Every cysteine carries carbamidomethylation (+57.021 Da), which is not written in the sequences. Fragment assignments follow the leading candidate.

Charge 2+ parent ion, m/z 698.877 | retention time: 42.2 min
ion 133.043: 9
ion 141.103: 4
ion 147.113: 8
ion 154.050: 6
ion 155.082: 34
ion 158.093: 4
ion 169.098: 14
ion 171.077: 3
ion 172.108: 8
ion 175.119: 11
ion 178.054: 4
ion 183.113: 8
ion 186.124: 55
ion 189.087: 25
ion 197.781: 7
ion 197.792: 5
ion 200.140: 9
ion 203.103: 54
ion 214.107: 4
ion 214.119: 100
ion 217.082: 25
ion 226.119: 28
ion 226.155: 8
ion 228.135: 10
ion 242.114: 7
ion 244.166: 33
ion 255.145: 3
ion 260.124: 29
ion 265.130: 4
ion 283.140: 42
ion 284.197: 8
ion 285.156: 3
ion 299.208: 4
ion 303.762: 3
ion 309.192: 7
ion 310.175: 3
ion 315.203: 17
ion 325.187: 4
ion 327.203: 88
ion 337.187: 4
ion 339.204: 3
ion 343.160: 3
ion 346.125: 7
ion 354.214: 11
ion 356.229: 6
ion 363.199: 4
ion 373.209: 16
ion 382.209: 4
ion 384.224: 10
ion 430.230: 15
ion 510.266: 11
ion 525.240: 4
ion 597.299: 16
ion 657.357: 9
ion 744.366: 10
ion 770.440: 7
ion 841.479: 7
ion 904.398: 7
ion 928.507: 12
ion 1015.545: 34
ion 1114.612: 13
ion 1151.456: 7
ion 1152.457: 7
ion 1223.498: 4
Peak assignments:
  147.11 y1
  155.08 b2
  226.16 y2-18
  244.17 y2
  255.15 a3
  265.13 b3-18
  283.14 b3
  315.20 y3
  325.19 internal-PQV
  343.16 internal-NLD
  354.21 a4
  382.21 b4
  430.23 y4
  657.36 y6
  770.44 y7
  841.48 y8
  928.51 y9
  1015.55 y10
  1114.61 y11
Peptide matches:
1) GPQVSSALNLDAPK | 0.99
Modified residues: none
Matched intensity: 29%
Protein match: AHNAK nucleoprotein (AHNAK, A0A3Q2HJF2)
Position in protein: 5594-5607
Organism: Equus caballus

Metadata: Source organism: Equus caballus. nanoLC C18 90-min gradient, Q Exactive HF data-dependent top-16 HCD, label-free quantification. Experimental condition: material: dental pulp of cheek tooth; extract: guanidine hydrochloride extract. Enzyme used for proteolysis: trypsin. Measured on Q Exactive HF.